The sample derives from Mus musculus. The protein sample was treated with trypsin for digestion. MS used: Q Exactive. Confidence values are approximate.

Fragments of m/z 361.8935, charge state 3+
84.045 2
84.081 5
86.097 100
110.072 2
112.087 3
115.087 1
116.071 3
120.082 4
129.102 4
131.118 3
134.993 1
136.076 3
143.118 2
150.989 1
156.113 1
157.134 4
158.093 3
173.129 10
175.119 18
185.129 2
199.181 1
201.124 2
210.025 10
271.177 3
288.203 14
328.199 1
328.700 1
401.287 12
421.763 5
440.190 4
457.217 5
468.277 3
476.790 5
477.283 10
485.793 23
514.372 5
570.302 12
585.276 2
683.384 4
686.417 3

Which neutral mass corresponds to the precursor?
It comes to 1082.659 Da, via (m/z − 1.00728) × 3.

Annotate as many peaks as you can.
[(84.05, "Imm-Q-NH3"), (86.10, "Imm-L/I"), (112.09, "Imm-R-NH3"), (158.09, "y1-NH3"), (175.12, "y1"), (271.18, "y2-NH3"), (288.20, "y2"), (401.29, "y3"), (421.76, "y7++"), (457.22, "QRGD internal"), (476.79, "y8-H2O++"), (477.28, "y8-NH3++"), (485.79, "y8++"), (514.37, "y4"), (570.30, "b5"), (683.38, "b6"), (686.42, "y6")]

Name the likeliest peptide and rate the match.
LQRGDILLR
Match probability: 0.99